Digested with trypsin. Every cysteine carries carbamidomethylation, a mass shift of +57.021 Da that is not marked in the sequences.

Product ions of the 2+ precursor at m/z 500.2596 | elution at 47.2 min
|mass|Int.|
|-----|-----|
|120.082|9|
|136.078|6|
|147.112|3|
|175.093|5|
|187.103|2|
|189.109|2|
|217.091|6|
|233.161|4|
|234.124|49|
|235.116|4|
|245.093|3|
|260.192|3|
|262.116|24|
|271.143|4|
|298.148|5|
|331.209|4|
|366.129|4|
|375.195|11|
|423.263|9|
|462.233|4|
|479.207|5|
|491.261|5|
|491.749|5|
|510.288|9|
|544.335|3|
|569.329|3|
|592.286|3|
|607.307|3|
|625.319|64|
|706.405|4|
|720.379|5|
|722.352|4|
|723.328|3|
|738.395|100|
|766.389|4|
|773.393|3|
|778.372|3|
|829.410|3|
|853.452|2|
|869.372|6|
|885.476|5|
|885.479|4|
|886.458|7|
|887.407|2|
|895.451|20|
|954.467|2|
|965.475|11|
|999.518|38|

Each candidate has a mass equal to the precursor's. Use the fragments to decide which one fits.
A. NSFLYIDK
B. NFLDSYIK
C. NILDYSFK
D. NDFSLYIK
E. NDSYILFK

B.

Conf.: very high, 99%
Peak labels:
ion	m/z
immonium F	120.082
immonium Y	136.078
y1	147.112
a2	234.124
b2-NH3	245.093
y2	260.192
b2	262.116
internal-DSY	366.129
b3	375.195
y3	423.263
internal-LDSY	479.207
precursor-H2O++	491.261
precursor-NH3++	491.749
y4	510.288
y5-H2O	607.307
y5	625.319
y6-H2O	720.379
y6	738.395
y7	885.476
precursor	999.518